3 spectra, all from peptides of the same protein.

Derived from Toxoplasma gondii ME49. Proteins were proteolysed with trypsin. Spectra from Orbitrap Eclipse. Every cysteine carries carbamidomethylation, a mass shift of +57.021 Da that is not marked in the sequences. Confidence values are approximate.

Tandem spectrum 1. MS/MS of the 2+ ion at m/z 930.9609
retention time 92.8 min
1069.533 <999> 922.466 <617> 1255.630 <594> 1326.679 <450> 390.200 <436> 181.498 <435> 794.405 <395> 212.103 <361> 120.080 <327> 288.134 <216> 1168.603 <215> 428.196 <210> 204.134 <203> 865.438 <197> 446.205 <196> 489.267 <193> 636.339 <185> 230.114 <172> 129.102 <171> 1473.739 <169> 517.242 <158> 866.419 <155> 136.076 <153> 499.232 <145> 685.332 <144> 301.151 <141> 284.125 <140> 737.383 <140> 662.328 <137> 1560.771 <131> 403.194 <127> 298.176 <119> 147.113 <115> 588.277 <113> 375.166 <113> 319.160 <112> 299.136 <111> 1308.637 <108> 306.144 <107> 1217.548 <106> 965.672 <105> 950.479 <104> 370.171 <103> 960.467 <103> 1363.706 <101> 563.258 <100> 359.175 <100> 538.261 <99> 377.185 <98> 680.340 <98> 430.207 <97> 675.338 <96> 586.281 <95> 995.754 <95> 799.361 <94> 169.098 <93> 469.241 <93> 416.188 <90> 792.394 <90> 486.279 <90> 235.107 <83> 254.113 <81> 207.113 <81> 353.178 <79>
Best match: ASAASFASVFGAGTFVADGK
Assignment confidence: 0.99
Peaks accounted for:
y11	1069.533
y10	922.466
y13	1255.630
y14	1326.679
y4	390.200
y8	794.405
b3-H2O	212.103
F immonium	120.080
internal ASF-H2O	288.134
y12	1168.603
y2	204.134
y9	865.438
y5	489.267
y6	636.339
b3	230.114
y1-H2O	129.102
y15	1473.739
b6-H2O	517.242
b4	301.151
y7	737.383
y16	1560.771
y1	147.113
b7-H2O	588.277
y3	319.160
internal ASF	306.144
b5-H2O	370.171
internal AASF	377.185
b9	792.394
internal SF	235.107
internal SF-CO	207.113

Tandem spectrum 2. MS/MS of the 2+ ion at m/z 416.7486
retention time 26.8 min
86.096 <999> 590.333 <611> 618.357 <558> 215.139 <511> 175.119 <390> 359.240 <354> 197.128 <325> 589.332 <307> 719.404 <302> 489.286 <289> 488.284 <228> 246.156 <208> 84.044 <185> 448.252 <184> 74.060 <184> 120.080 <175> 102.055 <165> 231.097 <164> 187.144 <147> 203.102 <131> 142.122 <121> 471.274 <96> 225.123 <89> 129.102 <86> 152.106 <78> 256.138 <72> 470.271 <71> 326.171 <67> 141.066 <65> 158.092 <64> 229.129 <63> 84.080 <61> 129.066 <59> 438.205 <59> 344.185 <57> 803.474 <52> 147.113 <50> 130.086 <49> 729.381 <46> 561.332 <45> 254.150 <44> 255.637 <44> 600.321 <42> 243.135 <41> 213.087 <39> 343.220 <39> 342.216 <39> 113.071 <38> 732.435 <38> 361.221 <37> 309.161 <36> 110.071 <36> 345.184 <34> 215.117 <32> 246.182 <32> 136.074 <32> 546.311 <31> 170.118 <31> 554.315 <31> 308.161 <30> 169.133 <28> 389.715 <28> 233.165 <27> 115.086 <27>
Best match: LTGLSSVR
Assignment confidence: 0.99
Peaks accounted for:
L/I immonium	86.096
y6	618.357
b2	215.139
y1	175.119
b2-H2O	197.128
y7	719.404
y4	448.252
T immonium	74.060
a2	187.144
y1-NH3	158.092
y5	561.332
b3-H2O	254.150
y3	361.221

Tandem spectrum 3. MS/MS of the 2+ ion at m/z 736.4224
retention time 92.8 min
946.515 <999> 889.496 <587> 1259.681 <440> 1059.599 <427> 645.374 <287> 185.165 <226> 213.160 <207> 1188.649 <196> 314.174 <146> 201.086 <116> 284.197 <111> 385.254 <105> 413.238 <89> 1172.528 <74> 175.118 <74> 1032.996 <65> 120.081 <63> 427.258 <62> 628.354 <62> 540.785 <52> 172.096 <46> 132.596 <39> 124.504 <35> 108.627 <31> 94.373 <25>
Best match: VLAELGPFPYPIR
Assignment confidence: 0.99
Peaks accounted for:
y8	946.515
y7	889.496
y11	1259.681
y9	1059.599
y5	645.374
a2	185.165
b2	213.160
y10	1188.649
internal LAE	314.174
internal AE	201.086
b3	284.197
y3	385.254
b4	413.238
y1	175.118
F immonium	120.081
internal LAEL	427.258

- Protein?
  WD domain, G-beta repeat-containing protein (TGME49_228100, S8EXY8).

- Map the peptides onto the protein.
  ASAASFASVFGAGTFVADGK (252-271), LTGLSSVR (464-471), VLAELGPFPYPIR (735-747).

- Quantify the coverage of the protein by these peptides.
  Of the 1314 residues in the protein, the peptides cover 41, or 3%.